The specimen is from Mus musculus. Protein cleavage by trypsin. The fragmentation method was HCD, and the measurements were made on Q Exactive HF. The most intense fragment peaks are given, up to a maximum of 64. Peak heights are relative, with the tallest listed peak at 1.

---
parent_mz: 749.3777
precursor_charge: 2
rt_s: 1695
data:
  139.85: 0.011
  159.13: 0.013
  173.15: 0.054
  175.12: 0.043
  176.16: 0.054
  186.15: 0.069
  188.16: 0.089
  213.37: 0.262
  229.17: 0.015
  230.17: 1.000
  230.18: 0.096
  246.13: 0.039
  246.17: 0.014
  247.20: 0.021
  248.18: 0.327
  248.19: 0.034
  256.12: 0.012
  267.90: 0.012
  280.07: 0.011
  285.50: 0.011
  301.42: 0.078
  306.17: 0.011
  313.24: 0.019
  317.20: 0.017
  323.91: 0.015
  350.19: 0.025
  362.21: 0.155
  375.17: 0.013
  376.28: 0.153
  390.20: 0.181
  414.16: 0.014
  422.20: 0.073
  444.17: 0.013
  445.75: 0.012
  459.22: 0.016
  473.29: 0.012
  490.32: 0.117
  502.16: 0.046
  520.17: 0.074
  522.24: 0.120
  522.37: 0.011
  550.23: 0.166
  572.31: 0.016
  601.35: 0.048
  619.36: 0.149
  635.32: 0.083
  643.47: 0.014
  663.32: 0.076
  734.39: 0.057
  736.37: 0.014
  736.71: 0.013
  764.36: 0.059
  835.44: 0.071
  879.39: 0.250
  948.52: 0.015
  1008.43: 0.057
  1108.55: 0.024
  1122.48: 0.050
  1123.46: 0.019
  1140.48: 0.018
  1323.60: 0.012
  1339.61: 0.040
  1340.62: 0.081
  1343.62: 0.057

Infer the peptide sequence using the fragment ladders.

Neutral mass 1496.741 Da (precursor m/z 749.3777, 2+).

Here is the y series, read from the C-terminus and starting from water plus a proton (19.018):
y1 376.28: +357.26 = K(+229.16)
y2 490.32: +114.04 = N
y3 619.36: +129.04 = E
y4 734.39: +115.03 = D
y5 835.44: +101.05 = T
y6 948.52: +113.08 = L/I
y7 1108.55: +160.03 = C(+57.02)
Last y -> MH+ (whole peptide): 389.20 = C(+57.02) with the terminal +229.16

b ladder, read from the N-terminal end, beginning with a proton (1.007):
b1 390.20: +389.19 = C(+57.02) with the terminal +229.16
b2 550.23: +160.03 = C(+57.02)
b3 663.32: +113.09 = L/I
b4 764.36: +101.04 = T
b5 879.39: +115.03 = D
b6 1008.43: +129.04 = E
b7 1122.48: +114.05 = N
How far from the last b ion to MH+ minus water? 357.26 = K(+229.16)

Matched to (+229.16)-C(+57.02)C(+57.02)LTDENK(+229.16), 1496.737 Da calc. The mass differences alone cannot distinguish L from I.

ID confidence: 99%
Ions assigned: 230.17: tag ion | 879.39: b(5) | 390.20: b(1) | 550.23: b(2) | 362.21: a(1) | 376.28: y(1) | 619.36: y(3) | 522.24: a(2) | 490.32: y(2) | 635.32: a(3) | 663.32: b(3) | 835.44: y(5) | 764.36: b(4) | 734.39: y(4) | 1008.43: b(6) | 1122.48: b(7) | 601.35: y(3)-H2O | 1108.55: y(7) | 948.52: y(6) | 736.37: a(4) | 375.17: int C(+57.02)LT | 473.29: y(2)-NH3